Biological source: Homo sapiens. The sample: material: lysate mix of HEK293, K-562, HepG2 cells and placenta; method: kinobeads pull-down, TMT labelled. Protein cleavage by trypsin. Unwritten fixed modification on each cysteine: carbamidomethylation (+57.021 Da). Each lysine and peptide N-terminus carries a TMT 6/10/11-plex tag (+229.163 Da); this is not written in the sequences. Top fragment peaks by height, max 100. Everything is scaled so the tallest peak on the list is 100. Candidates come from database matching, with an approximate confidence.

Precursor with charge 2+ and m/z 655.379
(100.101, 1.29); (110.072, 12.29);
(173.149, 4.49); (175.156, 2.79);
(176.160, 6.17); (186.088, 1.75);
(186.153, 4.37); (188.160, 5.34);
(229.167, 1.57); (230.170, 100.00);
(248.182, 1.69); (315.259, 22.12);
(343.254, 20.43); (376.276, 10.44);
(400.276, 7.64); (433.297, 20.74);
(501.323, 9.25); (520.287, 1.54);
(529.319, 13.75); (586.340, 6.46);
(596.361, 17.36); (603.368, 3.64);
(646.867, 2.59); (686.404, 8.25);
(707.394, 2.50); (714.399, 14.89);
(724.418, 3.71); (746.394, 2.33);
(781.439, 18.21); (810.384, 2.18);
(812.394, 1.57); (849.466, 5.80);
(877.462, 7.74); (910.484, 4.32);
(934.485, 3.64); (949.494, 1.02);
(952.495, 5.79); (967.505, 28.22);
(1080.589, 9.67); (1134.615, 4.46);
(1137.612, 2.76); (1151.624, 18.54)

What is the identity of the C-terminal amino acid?
Lysine (K).

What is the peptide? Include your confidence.
IGEGQYGK
Reliability: firm
Other possibilities: none found

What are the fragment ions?
intact tag = 230.170, y7 = 967.505, a1 = 315.259, y2 = 433.297, b1 = 343.254, y5 = 781.439, y3 = 596.361, b5 = 714.399, b3 = 529.319, y1 = 376.276, a3 = 501.323, a5 = 686.404, b6 = 877.462, b2 = 400.276, b4 = 586.340, a6 = 849.466, y6 = 910.484, y4 = 724.418, b7 = 934.485, prec-NH3^2+ = 646.867, y4-NH3 = 707.394, internal GQ = 186.088, y7-H2O = 949.494

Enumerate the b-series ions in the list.
b1, b2, b3, b4, b5, b6 and b7.

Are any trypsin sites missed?
No site was missed.

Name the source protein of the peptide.
Mitogen-activated protein kinase kinase kinase 4 (MAP3K4, Q9Y6R4), residues 1349 to 1356.

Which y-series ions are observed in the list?
y1, y2, y3, y4, y5, y6 and y7.